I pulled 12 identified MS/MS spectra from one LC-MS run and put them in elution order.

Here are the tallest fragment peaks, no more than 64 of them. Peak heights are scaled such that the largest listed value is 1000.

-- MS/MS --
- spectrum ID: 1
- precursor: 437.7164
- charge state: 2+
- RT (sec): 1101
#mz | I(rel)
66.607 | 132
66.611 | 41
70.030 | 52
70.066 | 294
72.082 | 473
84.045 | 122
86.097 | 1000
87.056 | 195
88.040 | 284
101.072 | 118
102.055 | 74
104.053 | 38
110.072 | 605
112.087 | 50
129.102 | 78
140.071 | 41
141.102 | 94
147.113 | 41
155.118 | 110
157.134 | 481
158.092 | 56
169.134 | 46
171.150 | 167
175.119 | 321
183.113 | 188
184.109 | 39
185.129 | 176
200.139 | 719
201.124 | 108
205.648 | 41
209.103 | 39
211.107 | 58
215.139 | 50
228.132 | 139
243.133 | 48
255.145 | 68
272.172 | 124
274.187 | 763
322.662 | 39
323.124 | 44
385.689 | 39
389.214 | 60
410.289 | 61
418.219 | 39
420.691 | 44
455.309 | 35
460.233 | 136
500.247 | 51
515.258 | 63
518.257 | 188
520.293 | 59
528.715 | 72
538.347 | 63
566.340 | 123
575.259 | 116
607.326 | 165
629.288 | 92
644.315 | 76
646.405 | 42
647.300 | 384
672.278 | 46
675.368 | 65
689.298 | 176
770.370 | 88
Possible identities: {"NLEEDVR": "99%"}
Labelled peaks: 72.082 = immonium V, 84.045 = immonium E-H2O, 86.097 = immonium L/I, 87.056 = a1, 88.040 = immonium D, 102.055 = immonium E, 112.087 = immonium R-NH3, 158.092 = y1-NH3, 175.119 = y1, 200.139 = a2, 211.107 = b2-NH3, 215.139 = internal LE-CO, 228.132 = b2, 243.133 = internal LE, 274.187 = y2, 389.214 = y3, 500.247 = y4-H2O, 518.257 = y4, 629.288 = y5-H2O, 647.300 = y5

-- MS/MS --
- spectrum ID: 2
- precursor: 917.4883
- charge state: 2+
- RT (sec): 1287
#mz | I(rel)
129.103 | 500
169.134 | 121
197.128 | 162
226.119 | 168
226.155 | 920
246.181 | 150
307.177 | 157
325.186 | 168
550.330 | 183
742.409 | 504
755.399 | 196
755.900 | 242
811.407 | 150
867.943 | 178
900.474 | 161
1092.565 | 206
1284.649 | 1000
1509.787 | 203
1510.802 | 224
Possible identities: {"VPQPKPAESGTPAAEQVK": "90%"}
Labelled peaks: 129.103 = y1-H2O, 169.134 = a2, 197.128 = b2, 226.119 = internal PQ, 226.155 = internal PK, 246.181 = y2, 307.177 = b3-H2O, 325.186 = b3, 550.330 = b5, 742.409 = y7, 755.399 = y15^2+, 755.900 = y15^2+ M+1, 867.943 = y17^2+, 900.474 = y9, 1092.565 = b11, 1284.649 = y13, 1509.787 = y15, 1510.802 = y15 M+1

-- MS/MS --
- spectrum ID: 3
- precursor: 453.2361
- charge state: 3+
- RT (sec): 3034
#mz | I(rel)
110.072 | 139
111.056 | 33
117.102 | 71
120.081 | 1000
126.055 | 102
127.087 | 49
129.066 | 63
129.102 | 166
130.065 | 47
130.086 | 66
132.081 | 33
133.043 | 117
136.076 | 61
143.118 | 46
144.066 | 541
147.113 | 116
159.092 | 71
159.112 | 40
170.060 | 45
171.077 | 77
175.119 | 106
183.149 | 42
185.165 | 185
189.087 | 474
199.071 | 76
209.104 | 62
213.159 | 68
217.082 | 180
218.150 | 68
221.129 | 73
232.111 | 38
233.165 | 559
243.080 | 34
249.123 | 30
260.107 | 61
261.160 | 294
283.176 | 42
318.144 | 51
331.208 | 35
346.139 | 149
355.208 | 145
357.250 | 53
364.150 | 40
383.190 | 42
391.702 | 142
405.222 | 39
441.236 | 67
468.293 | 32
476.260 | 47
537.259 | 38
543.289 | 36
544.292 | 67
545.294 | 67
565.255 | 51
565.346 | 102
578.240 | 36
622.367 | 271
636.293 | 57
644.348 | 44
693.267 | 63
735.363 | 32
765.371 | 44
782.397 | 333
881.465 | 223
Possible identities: {"DTFIVC(+57.02)GPLHAK": "99%"}
Labelled peaks: 110.072 = immonium H, 120.081 = immonium F, 129.102 = y1-H2O, 130.086 = y1-NH3, 133.043 = immonium C(cam), 147.113 = y1, 185.165 = internal IV-CO, 189.087 = a2, 199.071 = b2-H2O, 209.104 = internal HA, 213.159 = internal IV, 217.082 = b2, 218.150 = y2, 221.129 = internal TF-CO, 232.111 = internal VC(+57.02)-CO, 233.165 = internal FI-CO, 249.123 = internal TF, 260.107 = internal VC(+57.02), 261.160 = internal FI, 283.176 = y5^2+, 346.139 = b3-H2O, 355.208 = y3, 364.150 = b3, 383.190 = y7-NH3^2+, 391.702 = y7^2+, 405.222 = internal GPLH, 441.236 = y8^2+, 468.293 = y4, 565.346 = y5, 622.367 = y6, 765.371 = y7-NH3, 782.397 = y7, 881.465 = y8

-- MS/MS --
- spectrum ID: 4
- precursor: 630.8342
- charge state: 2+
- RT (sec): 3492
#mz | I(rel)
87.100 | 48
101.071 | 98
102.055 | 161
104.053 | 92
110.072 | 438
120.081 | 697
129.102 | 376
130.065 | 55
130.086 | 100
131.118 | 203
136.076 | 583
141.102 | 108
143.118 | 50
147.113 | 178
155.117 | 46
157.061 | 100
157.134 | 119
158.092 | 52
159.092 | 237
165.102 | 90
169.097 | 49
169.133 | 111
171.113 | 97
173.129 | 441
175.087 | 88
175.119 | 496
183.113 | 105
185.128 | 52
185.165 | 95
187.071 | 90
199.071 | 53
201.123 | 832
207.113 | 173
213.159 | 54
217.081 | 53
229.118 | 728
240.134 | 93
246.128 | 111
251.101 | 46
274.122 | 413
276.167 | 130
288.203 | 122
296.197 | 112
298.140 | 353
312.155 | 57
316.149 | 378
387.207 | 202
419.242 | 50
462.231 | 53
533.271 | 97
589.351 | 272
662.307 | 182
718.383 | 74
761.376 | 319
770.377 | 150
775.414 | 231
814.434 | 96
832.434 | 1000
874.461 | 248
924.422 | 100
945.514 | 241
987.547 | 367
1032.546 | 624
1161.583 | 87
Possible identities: {"VESLGGEGLMLR": "99%"}
Labelled peaks: 102.055 = immonium E, 104.053 = immonium M, 143.118 = internal LG-CO, 158.092 = y1-NH3, 171.113 = internal LG, 175.119 = y1, 187.071 = internal GE, 199.071 = internal ES-H2O, 201.123 = a2, 217.081 = internal ES, 229.118 = b2, 288.203 = y2, 298.140 = b3-H2O, 316.149 = b3, 419.242 = y3, 589.351 = y5, 718.383 = y6, 775.414 = y7, 814.434 = y8-H2O, 832.434 = y8, 945.514 = y9, 1032.546 = y10, 1161.583 = y11

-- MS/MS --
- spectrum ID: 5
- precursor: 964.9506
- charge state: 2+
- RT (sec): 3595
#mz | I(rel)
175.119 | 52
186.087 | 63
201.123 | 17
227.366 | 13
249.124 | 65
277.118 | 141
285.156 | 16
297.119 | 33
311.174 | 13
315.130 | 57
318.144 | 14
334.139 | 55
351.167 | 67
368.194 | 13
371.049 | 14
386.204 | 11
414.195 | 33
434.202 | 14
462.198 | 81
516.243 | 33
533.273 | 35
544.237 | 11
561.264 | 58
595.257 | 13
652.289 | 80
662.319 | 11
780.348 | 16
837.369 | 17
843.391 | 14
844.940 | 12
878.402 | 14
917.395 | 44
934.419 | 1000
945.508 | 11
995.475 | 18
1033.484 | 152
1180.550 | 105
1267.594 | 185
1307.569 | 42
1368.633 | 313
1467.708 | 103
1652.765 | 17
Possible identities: {"FEGQVTSFVPGQGPC(+57.02)YR": "99%"}
Labelled peaks: 175.119 = y1, 186.087 = internal GQ, 201.123 = internal VT, 249.124 = a2, 277.118 = b2, 285.156 = internal GQV, 297.119 = internal EGQ-H2O, 315.130 = internal EGQ, 334.139 = b3, 386.204 = internal GQVT, 414.195 = internal EGQV, 434.202 = a4, 462.198 = b4, 533.273 = a5, 544.237 = b5-NH3, 561.264 = b5, 595.257 = y4, 652.289 = y5, 662.319 = b6, 780.348 = y6, 837.369 = y7, 878.402 = b8-H2O, 917.395 = y8-NH3, 934.419 = y8, 995.475 = b9, 1033.484 = y9, 1180.550 = y10, 1267.594 = y11, 1368.633 = y12, 1467.708 = y13, 1652.765 = y15

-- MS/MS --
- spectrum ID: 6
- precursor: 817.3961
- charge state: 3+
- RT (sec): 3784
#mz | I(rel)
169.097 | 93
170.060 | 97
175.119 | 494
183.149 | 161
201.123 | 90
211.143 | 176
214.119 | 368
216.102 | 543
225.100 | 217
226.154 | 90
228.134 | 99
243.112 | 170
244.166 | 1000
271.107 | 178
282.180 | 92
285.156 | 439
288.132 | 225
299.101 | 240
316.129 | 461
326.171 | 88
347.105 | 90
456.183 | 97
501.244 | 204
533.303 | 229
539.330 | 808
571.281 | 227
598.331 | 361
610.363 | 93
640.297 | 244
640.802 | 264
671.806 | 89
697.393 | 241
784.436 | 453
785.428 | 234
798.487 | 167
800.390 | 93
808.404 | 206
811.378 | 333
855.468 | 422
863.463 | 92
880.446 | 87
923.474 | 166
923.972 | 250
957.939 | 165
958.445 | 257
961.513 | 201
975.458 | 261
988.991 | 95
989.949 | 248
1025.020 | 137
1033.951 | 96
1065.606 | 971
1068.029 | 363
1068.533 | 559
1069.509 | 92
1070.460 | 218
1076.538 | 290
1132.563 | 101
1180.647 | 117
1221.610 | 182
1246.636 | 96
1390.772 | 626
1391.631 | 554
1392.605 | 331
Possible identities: {"WESAMSGSSHPLDPLASSAPPVAR": "99%"}
Labelled peaks: 175.119 = y1, 282.180 = internal PLA, 288.132 = a2, 316.129 = b2, 326.171 = internal PLD, 456.183 = b4-H2O, 533.303 = y11^2+, 539.330 = y5, 610.363 = y6, 697.393 = y7, 784.436 = y8, 855.468 = y9, 923.474 = y19^2+, 923.972 = y19^2+ M+1, 988.991 = y20^2+, 1065.606 = y11, 1068.029 = y22^2+, 1068.533 = y22^2+ M+1, 1132.563 = y23^2+, 1180.647 = y12, 1390.772 = y14

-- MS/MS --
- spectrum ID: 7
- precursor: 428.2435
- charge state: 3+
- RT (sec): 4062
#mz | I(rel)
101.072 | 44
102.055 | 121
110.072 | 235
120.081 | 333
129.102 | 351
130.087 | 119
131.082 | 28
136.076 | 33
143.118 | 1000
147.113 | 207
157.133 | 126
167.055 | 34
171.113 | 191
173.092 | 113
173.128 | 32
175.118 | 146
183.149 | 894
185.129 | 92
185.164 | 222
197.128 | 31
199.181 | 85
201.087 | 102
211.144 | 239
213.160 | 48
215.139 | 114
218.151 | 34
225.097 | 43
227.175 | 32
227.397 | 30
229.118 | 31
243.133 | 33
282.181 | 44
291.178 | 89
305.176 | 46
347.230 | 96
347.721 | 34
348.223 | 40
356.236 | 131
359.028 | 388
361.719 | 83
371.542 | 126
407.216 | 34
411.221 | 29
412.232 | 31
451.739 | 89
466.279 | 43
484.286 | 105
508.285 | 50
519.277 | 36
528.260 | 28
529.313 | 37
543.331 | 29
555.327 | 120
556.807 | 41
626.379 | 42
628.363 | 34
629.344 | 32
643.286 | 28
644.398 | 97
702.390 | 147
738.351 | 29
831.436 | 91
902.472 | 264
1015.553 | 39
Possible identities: {"GLPIAEFAHSIK": "99%"}
Labelled peaks: 102.055 = immonium E, 110.072 = immonium H, 120.081 = immonium F, 129.102 = y1-H2O, 130.087 = y1-NH3, 143.118 = a2, 147.113 = y1, 157.133 = internal IA-CO, 171.113 = b2, 173.092 = internal AE-CO, 183.149 = internal LP-CO, 185.129 = internal IA, 201.087 = internal AE, 211.144 = internal LP, 225.097 = internal HS, 282.181 = internal PIA, 347.230 = y3, 371.542 = y10^3+, 407.216 = y7-H2O^2+, 411.221 = internal PIAE, 451.739 = y8^2+, 466.279 = y4-H2O, 484.286 = y4, 508.285 = y9^2+, 555.327 = y5, 556.807 = y10^2+, 702.390 = y6, 831.436 = y7, 902.472 = y8, 1015.553 = y9

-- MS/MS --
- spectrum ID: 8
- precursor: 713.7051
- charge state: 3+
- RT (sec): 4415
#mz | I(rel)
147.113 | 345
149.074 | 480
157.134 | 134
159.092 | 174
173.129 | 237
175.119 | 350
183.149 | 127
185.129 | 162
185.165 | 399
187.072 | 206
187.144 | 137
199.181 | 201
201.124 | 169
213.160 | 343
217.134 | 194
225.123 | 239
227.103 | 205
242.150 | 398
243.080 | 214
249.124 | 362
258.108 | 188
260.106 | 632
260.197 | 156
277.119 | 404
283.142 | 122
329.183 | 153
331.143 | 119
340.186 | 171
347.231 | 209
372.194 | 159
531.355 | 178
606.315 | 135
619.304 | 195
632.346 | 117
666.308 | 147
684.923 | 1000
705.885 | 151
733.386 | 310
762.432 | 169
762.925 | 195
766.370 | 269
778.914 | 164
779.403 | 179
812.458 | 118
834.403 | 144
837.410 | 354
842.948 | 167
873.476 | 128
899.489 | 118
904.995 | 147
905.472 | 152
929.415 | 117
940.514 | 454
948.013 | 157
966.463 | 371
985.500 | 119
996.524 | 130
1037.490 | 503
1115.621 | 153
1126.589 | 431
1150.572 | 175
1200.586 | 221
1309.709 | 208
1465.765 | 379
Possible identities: {"MQAGEVLTGHEQDVIALSLK": "90%"}
Labelled peaks: 147.113 = y1, 243.080 = b2-NH3, 258.108 = internal AGE, 260.106 = b2, 260.197 = y2, 331.143 = b3, 347.231 = y3, 531.355 = y5, 705.885 = y13^2+, 762.432 = y14^2+, 904.995 = y17^2+, 940.514 = y18^2+, 1115.621 = y10, 1309.709 = y12

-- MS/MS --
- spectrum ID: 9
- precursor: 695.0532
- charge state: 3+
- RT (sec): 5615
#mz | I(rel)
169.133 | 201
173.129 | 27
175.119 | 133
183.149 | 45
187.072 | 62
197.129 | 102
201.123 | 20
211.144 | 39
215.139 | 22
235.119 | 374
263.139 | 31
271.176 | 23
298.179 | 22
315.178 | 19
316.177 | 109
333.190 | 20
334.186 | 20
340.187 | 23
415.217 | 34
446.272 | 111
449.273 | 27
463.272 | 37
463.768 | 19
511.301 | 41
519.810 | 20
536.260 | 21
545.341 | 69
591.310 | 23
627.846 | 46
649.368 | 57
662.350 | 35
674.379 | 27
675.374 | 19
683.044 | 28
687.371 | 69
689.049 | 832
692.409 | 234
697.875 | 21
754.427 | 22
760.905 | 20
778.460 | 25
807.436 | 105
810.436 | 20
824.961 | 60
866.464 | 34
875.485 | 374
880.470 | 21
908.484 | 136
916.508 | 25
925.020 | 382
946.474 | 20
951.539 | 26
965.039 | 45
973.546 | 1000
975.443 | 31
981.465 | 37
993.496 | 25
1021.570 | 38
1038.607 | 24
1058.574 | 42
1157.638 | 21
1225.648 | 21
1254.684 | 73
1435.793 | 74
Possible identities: {"HPVTGRPLGFLTDFVGTLR": "99%"}
Labelled peaks: 169.133 = internal PV-CO, 173.129 = internal VT-CO, 175.119 = y1, 183.149 = internal PL-CO, 197.129 = internal PV, 201.123 = internal VT, 211.144 = internal PL, 215.139 = internal LT, 235.119 = b2, 271.176 = y2-NH3, 315.178 = internal TGR, 316.177 = b3-H2O, 334.186 = b3, 446.272 = y4, 511.301 = internal PVTGR, 545.341 = y5, 649.368 = y18^3+, 687.371 = b13-H2O^2+, 689.049 = precursor-H2O^3+, 692.409 = y6, 760.905 = b14-H2O^2+, 807.436 = y7, 810.436 = b15-H2O^2+, 824.961 = y15^2+, 875.485 = y16^2+, 908.484 = y8, 916.508 = y17-NH3^2+, 925.020 = y17^2+, 965.039 = y18-NH3^2+, 973.546 = y18^2+, 1021.570 = y9, 1225.648 = y11, 1435.793 = y13

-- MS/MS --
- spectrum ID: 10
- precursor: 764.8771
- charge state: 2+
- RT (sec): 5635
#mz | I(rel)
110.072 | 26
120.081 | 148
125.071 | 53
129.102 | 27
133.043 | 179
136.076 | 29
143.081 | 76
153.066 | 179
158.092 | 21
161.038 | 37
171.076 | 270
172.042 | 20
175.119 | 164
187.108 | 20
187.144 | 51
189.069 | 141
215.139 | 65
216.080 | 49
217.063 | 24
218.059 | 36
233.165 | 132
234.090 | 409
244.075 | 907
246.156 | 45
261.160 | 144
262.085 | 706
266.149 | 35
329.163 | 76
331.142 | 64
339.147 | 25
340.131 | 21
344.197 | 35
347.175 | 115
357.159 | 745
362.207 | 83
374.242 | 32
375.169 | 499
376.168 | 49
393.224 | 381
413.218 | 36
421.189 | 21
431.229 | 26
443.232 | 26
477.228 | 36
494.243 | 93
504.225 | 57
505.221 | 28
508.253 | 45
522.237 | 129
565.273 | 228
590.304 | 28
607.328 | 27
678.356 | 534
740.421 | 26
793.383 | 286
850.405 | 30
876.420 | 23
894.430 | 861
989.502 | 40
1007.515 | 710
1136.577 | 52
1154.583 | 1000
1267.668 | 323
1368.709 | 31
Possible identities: {"C(+57.02)TIFLTDLGDFAR": "99%"}
Labelled peaks: 120.081 = immonium F, 133.043 = a1, 158.092 = y1-NH3, 175.119 = y1, 187.144 = internal TI-CO, 215.139 = internal TI, 233.165 = internal IF-CO, 234.090 = a2, 244.075 = b2-H2O, 246.156 = y2, 261.160 = internal IF, 262.085 = b2, 344.197 = internal TIF-H2O, 347.175 = a3, 357.159 = b3-H2O, 362.207 = internal TIF, 374.242 = internal IFL, 375.169 = b3, 393.224 = y3, 494.243 = a4, 504.225 = b4-H2O, 508.253 = y4, 522.237 = b4, 565.273 = y5, 678.356 = y6, 793.383 = y7, 876.420 = y8-H2O, 894.430 = y8, 989.502 = y9-H2O, 1007.515 = y9, 1136.577 = y10-H2O, 1154.583 = y10, 1267.668 = y11, 1368.709 = y12

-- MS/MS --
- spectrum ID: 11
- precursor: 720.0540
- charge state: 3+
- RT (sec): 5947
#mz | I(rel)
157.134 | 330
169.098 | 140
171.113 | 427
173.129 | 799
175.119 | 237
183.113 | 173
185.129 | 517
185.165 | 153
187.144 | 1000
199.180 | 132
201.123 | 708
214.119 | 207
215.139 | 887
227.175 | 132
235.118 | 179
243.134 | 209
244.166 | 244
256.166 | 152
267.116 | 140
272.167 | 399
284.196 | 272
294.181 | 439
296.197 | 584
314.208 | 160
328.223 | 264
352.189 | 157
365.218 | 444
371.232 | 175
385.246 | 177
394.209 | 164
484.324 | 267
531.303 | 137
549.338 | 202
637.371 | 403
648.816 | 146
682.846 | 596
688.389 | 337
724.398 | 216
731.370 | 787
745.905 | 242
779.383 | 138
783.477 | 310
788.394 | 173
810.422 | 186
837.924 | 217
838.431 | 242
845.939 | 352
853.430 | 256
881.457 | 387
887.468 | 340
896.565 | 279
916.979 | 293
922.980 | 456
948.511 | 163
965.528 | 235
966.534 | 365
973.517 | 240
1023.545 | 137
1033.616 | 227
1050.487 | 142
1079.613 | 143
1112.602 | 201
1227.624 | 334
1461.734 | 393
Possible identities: {"LSIAVVNPHDFSTLDAIAFK": "99%"}
Labelled peaks: 173.129 = a2, 183.113 = y3^2+, 201.123 = b2, 256.166 = internal AIA, 294.181 = y2, 296.197 = b3-H2O, 314.208 = b3, 365.218 = y3, 371.232 = internal SIAV, 385.246 = b4, 549.338 = y5, 682.846 = y12^2+, 731.370 = y13^2+, 779.383 = y14-H2O^2+, 788.394 = y14^2+, 837.924 = y15^2+, 838.431 = y15^2+ M+1, 887.468 = y16^2+, 922.980 = y17^2+, 948.511 = y9-NH3, 965.528 = y9, 1112.602 = y10, 1227.624 = y11, 1461.734 = y13
Likely also present: VALVNDGPVTLLLESPGPAAPK, 3+, precursor 720.08. Ions: 171.113 = b2, 244.166 = y2, 284.196 = b3, 637.371 = y7, 724.398 = y8, 1079.613 = b11

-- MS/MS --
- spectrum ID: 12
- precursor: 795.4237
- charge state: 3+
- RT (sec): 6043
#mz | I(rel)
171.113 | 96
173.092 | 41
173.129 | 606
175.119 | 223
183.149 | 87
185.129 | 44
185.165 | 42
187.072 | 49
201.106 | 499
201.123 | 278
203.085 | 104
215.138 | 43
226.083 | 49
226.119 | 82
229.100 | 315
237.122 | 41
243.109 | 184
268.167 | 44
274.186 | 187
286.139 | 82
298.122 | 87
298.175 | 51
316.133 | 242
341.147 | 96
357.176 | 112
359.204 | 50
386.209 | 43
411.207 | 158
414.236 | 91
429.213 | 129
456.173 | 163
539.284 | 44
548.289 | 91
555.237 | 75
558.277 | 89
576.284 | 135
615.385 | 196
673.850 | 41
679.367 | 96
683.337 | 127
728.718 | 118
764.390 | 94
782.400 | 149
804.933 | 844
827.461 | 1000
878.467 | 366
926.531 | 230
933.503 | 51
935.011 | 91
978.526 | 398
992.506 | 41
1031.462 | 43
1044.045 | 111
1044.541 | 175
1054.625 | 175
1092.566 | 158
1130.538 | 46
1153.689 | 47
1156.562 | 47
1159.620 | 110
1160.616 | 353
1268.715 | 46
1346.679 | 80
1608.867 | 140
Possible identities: {"SLPMSLFPQDDVKVPDVLEVR": "99%"}
Labelled peaks: 173.129 = a2, 175.119 = y1, 201.106 = internal PM-CO, 201.123 = b2, 226.119 = internal PQ, 229.100 = internal PM, 274.186 = y2, 298.122 = internal PMS-H2O, 298.175 = b3, 316.133 = internal PMS, 341.147 = internal PQD, 411.207 = b4-H2O, 414.236 = y7^2+, 429.213 = b4, 456.173 = internal PQDD, 555.237 = internal PQDDV, 576.284 = internal PMSLF, 615.385 = y5, 683.337 = internal PQDDVK, 728.718 = y19^3+, 804.933 = y14^2+, 827.461 = y7, 878.467 = y15^2+, 926.531 = y8, 935.011 = y16^2+, 978.526 = y17^2+, 1044.045 = y18^2+, 1044.541 = y18^2+ M+1, 1054.625 = y9, 1092.566 = y19^2+, 1153.689 = y10, 1268.715 = y11, 1608.867 = y14

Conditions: Organism(s): Myxococcus xanthus DK 1622. Conditions of this sample: strain: DK1622 derivative. Protein cleavage by trypsin. MS/MS acquired on Q Exactive.